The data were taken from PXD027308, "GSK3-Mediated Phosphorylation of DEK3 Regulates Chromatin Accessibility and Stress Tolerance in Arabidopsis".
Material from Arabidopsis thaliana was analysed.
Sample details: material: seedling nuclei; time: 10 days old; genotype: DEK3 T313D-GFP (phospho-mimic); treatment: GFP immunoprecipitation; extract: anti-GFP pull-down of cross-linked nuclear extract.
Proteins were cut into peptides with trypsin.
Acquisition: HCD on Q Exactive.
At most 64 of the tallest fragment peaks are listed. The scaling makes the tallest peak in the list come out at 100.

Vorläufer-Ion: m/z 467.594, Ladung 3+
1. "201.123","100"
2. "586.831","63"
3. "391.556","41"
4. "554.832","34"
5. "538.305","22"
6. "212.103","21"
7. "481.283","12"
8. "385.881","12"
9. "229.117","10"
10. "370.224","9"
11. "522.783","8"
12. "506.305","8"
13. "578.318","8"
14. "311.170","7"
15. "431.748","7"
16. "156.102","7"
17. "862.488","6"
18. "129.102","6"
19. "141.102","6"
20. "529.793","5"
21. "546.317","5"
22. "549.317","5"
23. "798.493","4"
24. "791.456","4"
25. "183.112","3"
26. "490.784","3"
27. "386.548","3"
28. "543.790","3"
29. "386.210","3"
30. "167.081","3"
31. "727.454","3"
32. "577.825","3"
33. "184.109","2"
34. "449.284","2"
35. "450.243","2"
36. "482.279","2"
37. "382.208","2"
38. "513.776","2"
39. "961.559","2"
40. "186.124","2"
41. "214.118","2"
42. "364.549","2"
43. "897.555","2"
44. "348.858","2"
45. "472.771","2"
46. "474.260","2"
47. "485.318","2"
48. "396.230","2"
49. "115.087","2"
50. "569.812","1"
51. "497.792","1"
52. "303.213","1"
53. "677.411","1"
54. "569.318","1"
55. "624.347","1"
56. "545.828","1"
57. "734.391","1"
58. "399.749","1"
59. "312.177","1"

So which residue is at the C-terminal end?
K (lysine).

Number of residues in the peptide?
It contains 12 residues.

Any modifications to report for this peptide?
Yes, list oxidation on M10.

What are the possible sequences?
{"DIPNVANKVM[Oxidation]RK": "very strong"}

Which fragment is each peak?
129.10 y1-H2O, 184.11 internal-PN-CO, 186.12 internal-NV-CO, 201.12 a2, 212.10 internal-PN, 214.12 internal-NV, 229.12 b2, 303.21 y2, 311.17 internal-PNV, 382.21 internal-PNVA, 391.56 y10³⁺, 396.23 y6²⁺, 399.75 y7-CH4SO²⁺, 431.75 y7²⁺, 449.28 y8-CH4SO²⁺, 450.24 y3, 472.77 y8-NH3²⁺, 481.28 y8²⁺, 485.32 y4-CH4SO, 506.31 y9-CH4SO²⁺, 529.79 y9-NH3²⁺, 538.31 y9²⁺, 549.32 y4, 554.83 y10-CH4SO²⁺, 578.32 y10-NH3²⁺, 586.83 y10²⁺, 624.35 internal-PNVANK, 677.41 y5, 727.45 y6-CH4SO, 791.46 y6, 798.49 y7-CH4SO, 862.49 y7, 897.56 y8-CH4SO, 961.56 y8